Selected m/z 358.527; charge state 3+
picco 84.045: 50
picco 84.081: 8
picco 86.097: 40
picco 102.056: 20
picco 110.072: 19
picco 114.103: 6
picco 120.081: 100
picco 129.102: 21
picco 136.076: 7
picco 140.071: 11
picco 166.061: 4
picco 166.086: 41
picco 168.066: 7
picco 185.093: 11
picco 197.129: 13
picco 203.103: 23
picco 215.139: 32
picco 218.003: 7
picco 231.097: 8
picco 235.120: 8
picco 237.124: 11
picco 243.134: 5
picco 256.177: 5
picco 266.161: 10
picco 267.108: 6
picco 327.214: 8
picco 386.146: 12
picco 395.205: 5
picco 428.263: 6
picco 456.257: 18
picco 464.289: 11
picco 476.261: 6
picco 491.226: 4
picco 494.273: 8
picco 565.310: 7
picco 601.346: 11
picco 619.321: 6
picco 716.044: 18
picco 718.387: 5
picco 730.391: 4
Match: TEIEHKVAF (confident)
Intensity explained: 69% | Source protein: Nesprin-2 (SYNE2, Q8WXH0) | Species: Homo sapiens | Measured neutral mass: 1072.559 Da | Order not fixed by the main ion series: T1-E2, K6-V7
Labelled peaks: 166.086 is y1 | 237.124 is y2 | 464.289 is y4 | 601.346 is y5 | 730.391 is y6 | 231.097 is b2 | 203.103 is a2 | 215.139 is int(EI-28) | 243.134 is int(EI) | 266.161 is int(HK) | 267.108 is int(EH) | 395.205 is int(EHK) | 494.273 is int(EHKV) | 84.045 is immonium E-18 | 84.081 is immonium K-17 | 86.097 is immonium L/I | 102.056 is immonium E | 110.072 is immonium H | 120.081 is immonium F

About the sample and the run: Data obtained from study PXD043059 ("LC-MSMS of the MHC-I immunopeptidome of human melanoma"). Sampled organism(s): Homo sapiens. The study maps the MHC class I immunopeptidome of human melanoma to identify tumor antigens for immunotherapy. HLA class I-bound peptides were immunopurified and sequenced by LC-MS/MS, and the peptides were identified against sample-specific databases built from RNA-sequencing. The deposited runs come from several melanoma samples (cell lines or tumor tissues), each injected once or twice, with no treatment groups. Conditions of this sample: extract: MHC class I immunoprecipitated peptides. No protease was used to prepare these peptides. Instrument | orbitrap.